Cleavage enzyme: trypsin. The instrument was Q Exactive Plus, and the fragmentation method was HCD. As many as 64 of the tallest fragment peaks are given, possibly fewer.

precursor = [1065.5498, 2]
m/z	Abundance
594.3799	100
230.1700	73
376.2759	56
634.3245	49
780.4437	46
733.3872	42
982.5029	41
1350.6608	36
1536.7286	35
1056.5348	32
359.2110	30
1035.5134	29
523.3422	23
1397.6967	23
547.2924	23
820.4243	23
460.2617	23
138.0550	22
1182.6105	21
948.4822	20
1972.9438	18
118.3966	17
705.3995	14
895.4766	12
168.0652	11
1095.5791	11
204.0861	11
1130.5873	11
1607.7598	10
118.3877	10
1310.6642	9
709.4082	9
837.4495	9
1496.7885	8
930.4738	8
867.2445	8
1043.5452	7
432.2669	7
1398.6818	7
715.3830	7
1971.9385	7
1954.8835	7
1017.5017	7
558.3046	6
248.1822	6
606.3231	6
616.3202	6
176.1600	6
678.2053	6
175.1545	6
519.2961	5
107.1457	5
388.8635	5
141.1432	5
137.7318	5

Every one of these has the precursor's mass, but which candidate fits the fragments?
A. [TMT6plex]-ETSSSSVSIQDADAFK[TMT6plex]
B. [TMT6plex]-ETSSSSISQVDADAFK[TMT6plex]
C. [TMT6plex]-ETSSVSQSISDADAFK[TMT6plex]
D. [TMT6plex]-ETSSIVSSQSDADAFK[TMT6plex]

Candidate C, [TMT6plex]-ETSSVSQSISDADAFK[TMT6plex].

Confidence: high
Marked peaks:
m/z 594.38: y3
m/z 230.17: cleaved tag
m/z 376.28: y1
m/z 634.32: b4
m/z 780.44: y5
m/z 733.39: b5
m/z 982.50: y7
m/z 1350.66: b11
m/z 1536.73: b13
m/z 1056.53: p-H2O^2
m/z 359.21: b1
m/z 1035.51: b8
m/z 523.34: y2
m/z 1397.70: y11
m/z 547.29: b3
m/z 820.42: b6
m/z 460.26: b2
m/z 1182.61: y9
m/z 948.48: b7
m/z 705.40: a5
m/z 895.48: y6
m/z 1095.58: y8
m/z 1130.59: b9-H2O
m/z 1607.76: b14
m/z 1310.66: y10
m/z 709.41: y4
m/z 1496.79: y12
m/z 930.47: b7-H2O
m/z 432.27: a2
m/z 715.38: b5-H2O
m/z 1017.50: b8-H2O
m/z 616.32: b4-H2O
m/z 519.30: a3